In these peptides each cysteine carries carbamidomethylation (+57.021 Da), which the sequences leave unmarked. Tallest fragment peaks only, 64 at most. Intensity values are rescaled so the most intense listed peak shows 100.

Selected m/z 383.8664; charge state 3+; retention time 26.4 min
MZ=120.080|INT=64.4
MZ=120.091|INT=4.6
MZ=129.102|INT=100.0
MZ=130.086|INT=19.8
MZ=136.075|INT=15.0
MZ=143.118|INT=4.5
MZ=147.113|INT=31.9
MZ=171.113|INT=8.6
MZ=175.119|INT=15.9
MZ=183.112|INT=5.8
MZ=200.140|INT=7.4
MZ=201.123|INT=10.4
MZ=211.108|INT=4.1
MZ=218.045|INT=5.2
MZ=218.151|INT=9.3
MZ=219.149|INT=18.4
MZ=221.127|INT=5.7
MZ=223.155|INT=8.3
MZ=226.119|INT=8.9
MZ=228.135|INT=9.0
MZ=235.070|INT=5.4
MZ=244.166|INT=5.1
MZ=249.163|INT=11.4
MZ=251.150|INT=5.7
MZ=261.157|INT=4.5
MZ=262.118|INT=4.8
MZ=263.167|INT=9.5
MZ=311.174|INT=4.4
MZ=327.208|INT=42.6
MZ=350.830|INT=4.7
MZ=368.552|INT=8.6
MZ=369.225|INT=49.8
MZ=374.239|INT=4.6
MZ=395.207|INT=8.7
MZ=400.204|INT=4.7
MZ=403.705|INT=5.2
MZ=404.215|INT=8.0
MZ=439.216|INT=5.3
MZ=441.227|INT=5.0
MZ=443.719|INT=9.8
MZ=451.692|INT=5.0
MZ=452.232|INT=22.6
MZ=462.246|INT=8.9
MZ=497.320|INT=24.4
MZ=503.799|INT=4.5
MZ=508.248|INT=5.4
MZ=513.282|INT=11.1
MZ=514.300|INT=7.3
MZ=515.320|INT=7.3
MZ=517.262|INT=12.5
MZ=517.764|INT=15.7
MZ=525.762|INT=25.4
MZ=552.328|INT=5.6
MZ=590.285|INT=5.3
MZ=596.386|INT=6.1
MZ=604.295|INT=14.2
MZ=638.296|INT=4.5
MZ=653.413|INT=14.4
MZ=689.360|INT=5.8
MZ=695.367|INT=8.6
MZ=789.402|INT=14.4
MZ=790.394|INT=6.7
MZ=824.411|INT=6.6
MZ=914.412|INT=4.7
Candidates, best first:
#1 VFNGKDDINK (prob. 0.99)
Modified residues: none
Formula: C50H80N14O17
Calculated monoisotopic mass: 1148.5826 Da
Explained intensity: 42%
Precursor neutral mass: 1148.577 Da
Order taken from the database: G4-K5
Peak identities: y1 (147.113), y2 (261.157), y3 (374.239), y5 (604.295), y7 (789.402), y7++ (395.207), y8++ (452.232), y9++ (525.762), y1-H2O (129.102), y1-NH3 (130.086), y8-NH3++ (443.719), b4-H2O (400.204), a2 (219.149), F immonium (120.080)

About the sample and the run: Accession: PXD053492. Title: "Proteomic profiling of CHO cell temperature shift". The analysed material came from Cricetulus griseus. Sample details: strain: CHO-K1 (monoclonal antibody producing); material: cells; medium: SFM-II; treatment: 37 °C (no shift). Protease for the digest: trypsin. Which instrument and fragmentation? Orbitrap Eclipse and HCD.